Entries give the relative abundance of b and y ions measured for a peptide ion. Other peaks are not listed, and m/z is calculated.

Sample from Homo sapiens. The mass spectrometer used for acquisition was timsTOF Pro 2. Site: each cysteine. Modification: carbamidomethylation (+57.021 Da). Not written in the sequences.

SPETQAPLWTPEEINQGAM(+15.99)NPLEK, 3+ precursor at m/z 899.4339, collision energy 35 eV
- 389.239/42.24 y(3)
- 415.182/33.54 b(4)
- 486.292/32.30 y(4)
- 502.247/21.12 y(9)++
- 543.241/47.22 b(5)
- 559.269/77.00 y(10)++
- 600.335/36.65 y(5)
- 614.278/78.91 b(6)
- 615.811/43.48 y(11)++
- 680.332/48.44 y(12)++
- 711.331/46.58 b(7)
- 747.371/39.75 y(6)
- 793.380/100.00 y(14)++
- 818.408/26.71 y(7)
- 824.415/40.99 b(8)
- 843.904/85.11 y(15)++
- 875.429/96.88 y(8)
- 936.943/44.73 y(16)++
- 993.485/45.97 y(17)++
- 1003.488/35.40 y(9)
- 1010.494/75.78 b(9)
- 1042.012/39.14 y(18)++
- 1077.530/33.54 y(19)++
- 1111.542/57.13 b(10)
- 1117.531/30.44 y(10)
- 1230.615/30.44 y(11)
- 1359.657/14.90 y(12)
- 1466.680/13.66 b(13)

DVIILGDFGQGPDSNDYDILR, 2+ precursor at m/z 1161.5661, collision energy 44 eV
- 288.203/78.66 y(2)
- 328.187/51.71 b(3)
- 441.271/30.35 b(4)
- 516.314/100.00 y(4)
- 554.355/55.08 b(5)
- 611.376/58.45 b(6)
- 679.377/28.10 y(5)
- 726.403/33.72 b(7)
- 794.404/24.72 y(6)
- 873.472/22.47 b(8)
- 930.493/55.08 b(9)
- 1058.552/57.32 b(10)
- 1207.559/47.19 y(10)
- 1264.580/53.96 y(11)
- 1327.653/34.84 b(13)

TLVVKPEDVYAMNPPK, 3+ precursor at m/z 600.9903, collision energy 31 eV
- 244.166/47.27 y(2)
- 341.218/60.01 y(3)
- 455.261/30.00 y(4)
- 586.302/50.00 y(5)
- 630.800/50.00 y(11)++
- 657.339/30.00 y(6)
- 694.848/49.10 y(12)++
- 744.382/65.48 y(13)++
- 793.916/100.00 y(14)++
- 820.402/60.01 y(7)
- 882.493/89.11 b(8)
- 919.471/38.18 y(8)
- 981.562/38.18 b(9)
- 1034.498/22.73 y(9)
- 1260.593/59.08 y(11)

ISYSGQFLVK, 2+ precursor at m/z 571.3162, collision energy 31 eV
- 246.181/10.73 y(2)
- 359.265/8.78 y(3)
- 364.187/13.90 b(3)
- 451.219/8.29 b(4)
- 506.334/22.44 y(4)
- 634.392/11.71 y(5)
- 691.414/100.00 y(6)
- 778.446/89.26 y(7)
- 783.367/14.15 b(7)
- 896.451/11.71 b(8)
- 941.509/70.02 y(8)
- 995.520/14.64 b(9)
- 1028.541/42.92 y(9)

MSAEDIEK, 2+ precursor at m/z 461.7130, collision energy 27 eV
- 276.155/2.43 y(2)
- 389.239/4.96 y(3)
- 419.159/2.80 b(4)
- 504.266/7.87 y(4)
- 534.186/2.43 b(5)
- 633.309/11.72 y(5)
- 647.271/1.37 b(6)
- 704.346/28.34 y(6)
- 791.378/100.00 y(7)

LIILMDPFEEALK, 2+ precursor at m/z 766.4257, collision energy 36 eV
- 227.175/35.79 b(2)
- 340.259/56.15 b(3)
- 453.344/100.00 b(4)
- 584.384/33.33 b(5)
- 699.411/20.98 b(6)
- 736.388/51.22 y(6)
- 833.440/50.00 y(7)
- 948.467/98.14 y(8)
- 1072.575/14.82 b(9)
- 1079.508/8.64 y(9)
- 1192.592/61.72 y(10)
- 1272.654/28.39 b(11)
- 1305.676/22.22 y(11)

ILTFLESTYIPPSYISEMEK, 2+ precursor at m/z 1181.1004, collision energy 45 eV
- 588.376/100.00 b(5)
- 717.418/68.41 b(6)
- 736.355/40.80 y(6)
- 905.498/34.20 b(8)
- 1068.561/56.59 b(9)
- 1180.555/100.00 y(10)
- 1181.645/31.57 b(10)
- 1293.640/53.96 y(11)

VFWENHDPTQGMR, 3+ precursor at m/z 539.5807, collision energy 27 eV
- 247.144/8.41 b(2)
- 363.181/12.92 y(3)
- 433.223/21.33 b(3)
- 464.701/7.51 b(7)++
- 471.217/21.62 y(8)++
- 491.239/32.42 y(4)
- 528.238/27.64 y(9)++
- 562.266/11.41 b(4)
- 592.287/16.21 y(5)
- 592.759/45.04 y(10)++
- 685.799/100.00 y(11)++
- 689.340/39.65 y(6)
- 721.812/30.03 b(12)++
- 759.333/51.07 y(12)++
- 804.367/28.83 y(7)
- 928.395/10.51 b(7)
- 941.426/13.21 y(8)
- 1055.469/6.91 y(9)
- 1126.495/3.90 b(9)

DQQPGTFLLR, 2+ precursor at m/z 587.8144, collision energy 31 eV
- 244.093/21.15 b(2)
- 288.203/16.03 y(2)
- 372.151/16.03 b(3)
- 401.287/18.59 y(3)
- 526.226/15.38 b(5)
- 548.355/25.00 y(4)
- 649.403/8.65 y(5)
- 706.425/24.35 y(6)
- 774.342/7.05 b(7)
- 803.477/100.00 y(7)
- 931.536/24.68 y(8)

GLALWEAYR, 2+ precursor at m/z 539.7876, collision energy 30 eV
- 242.150/6.61 b(3)
- 338.182/7.32 y(2)
- 355.234/13.22 b(4)
- 409.219/20.45 y(3)
- 538.262/18.62 y(4)
- 541.313/7.22 b(5)
- 670.356/4.27 b(6)
- 724.341/100.00 y(5)
- 741.393/3.87 b(7)
- 837.425/56.35 y(6)
- 904.456/6.61 b(8)
- 908.462/19.23 y(7)
- 1021.547/6.30 y(8)

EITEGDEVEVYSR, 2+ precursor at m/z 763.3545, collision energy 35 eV
- 243.134/22.28 b(2)
- 262.151/45.02 y(2)
- 344.182/28.91 b(3)
- 425.214/87.70 y(3)
- 473.224/33.64 b(4)
- 524.283/36.50 y(4)
- 530.246/10.42 b(5)
- 645.273/25.59 b(6)
- 653.325/100.00 y(5)
- 752.394/56.88 y(6)
- 774.315/12.79 b(7)
- 873.384/13.75 b(8)
- 881.436/63.96 y(7)
- 996.463/47.88 y(8)
- 1002.426/38.38 b(9)
- 1053.485/67.29 y(9)
- 1101.495/13.27 b(10)
- 1182.527/18.01 y(10)
- 1264.558/4.74 b(11)
- 1283.575/35.08 y(11)

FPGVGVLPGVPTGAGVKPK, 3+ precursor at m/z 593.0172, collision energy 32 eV
- 244.166/22.01 y(2)
- 372.261/19.03 y(3)
- 401.218/16.04 b(4)
- 427.758/100.00 y(9)++
- 458.240/11.00 b(5)
- 477.293/2.05 y(10)++
- 528.350/16.24 y(5)
- 554.330/11.94 y(12)++
- 557.308/15.49 b(6)
- 599.388/24.82 y(6)
- 610.872/16.42 y(13)++
- 656.409/41.24 y(7)
- 670.392/61.18 b(7)
- 688.917/11.76 y(15)++
- 757.457/80.22 y(8)
- 766.962/15.86 y(17)++
- 767.443/30.79 b(17)++
- 767.445/18.85 b(8)
- 815.488/5.22 y(18)++
- 824.466/26.68 b(9)
- 854.509/78.17 y(9)
- 923.535/47.58 b(10)
- 1010.599/12.31 y(11)
- 1107.652/2.24 y(12)
- 1178.657/6.16 b(13)